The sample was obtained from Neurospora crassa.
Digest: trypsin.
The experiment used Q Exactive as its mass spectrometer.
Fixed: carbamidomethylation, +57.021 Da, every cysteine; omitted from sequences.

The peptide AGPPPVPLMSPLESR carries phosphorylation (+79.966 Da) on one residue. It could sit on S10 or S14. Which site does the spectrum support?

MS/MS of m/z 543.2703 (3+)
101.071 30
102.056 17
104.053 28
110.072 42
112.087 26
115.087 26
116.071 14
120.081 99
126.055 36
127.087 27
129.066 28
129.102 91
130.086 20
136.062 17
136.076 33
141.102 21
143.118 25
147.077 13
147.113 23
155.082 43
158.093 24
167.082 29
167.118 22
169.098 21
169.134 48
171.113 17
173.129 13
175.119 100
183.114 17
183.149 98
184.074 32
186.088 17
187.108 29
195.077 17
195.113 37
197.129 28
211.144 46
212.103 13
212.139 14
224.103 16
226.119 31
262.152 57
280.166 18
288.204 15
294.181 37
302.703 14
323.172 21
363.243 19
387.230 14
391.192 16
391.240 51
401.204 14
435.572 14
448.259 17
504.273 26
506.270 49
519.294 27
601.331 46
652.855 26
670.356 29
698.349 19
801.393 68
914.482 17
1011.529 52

What is seen for y2 at 262.152, y4 at 504.273 and y5 at 601.331 fits S10 and does not fit S14. With the modification at S10, the peptide reads AGPPPVPLMS[+79.9663]PLESR.

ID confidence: 0.99
Annotated peaks: 175.119 y1; 262.152 y2; 391.192 y3; 504.273 y4; 601.331 y5; 129.066 b2; 226.119 b3; 323.172 b4; 519.294 b6; 158.093 y1-NH3; 670.356 y6-H3PO4; 801.393 y7-H3PO4; 401.204 y7-H3PO4++; 914.482 y8-H3PO4; 1011.529 y9-H3PO4; 506.270 y9-H3PO4++; 652.855 y12-H3PO4++; 101.071 a2; 294.181 int PPV; 102.056 immonium E; 104.053 immonium M; 112.087 immonium R-NH3